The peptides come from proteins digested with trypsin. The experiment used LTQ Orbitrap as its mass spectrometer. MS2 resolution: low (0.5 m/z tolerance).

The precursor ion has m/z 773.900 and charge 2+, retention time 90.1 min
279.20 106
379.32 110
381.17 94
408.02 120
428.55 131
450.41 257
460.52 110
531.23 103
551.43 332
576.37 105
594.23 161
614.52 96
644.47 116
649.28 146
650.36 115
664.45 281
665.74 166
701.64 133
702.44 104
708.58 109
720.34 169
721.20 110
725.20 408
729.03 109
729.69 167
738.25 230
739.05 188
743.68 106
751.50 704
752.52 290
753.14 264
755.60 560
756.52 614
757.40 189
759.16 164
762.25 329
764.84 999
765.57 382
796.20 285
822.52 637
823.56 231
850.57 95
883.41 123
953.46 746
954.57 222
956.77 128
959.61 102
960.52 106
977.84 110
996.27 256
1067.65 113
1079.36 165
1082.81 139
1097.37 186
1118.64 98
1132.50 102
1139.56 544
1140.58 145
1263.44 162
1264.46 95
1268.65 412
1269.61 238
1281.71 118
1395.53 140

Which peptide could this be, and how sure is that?
MFEGEMASLTAILK[Label:13C(6)] (99%)

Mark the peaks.
379.32  y(3)
450.41  y(4)
551.43  y(5)
664.45  y(6)
751.50  y(7)
822.52  y(8)
953.46  y(9)
1139.56  y(11)
1268.65  y(12)
708.58  y(13)++
279.20  b(2)
408.02  b(3)
594.23  b(5)
725.20  b(6)
796.20  b(7)
883.41  b(8)
996.27  b(9)
1097.37  b(10)
1079.36  b(10)-H2O
1263.44  b(12)-H2O
764.84  prec-H2O++
752.52  y(7) isotope
823.56  y(8) isotope
954.57  y(9) isotope
1140.58  y(11) isotope
1264.46  b(12)-H2O isotope
1269.61  y(12) isotope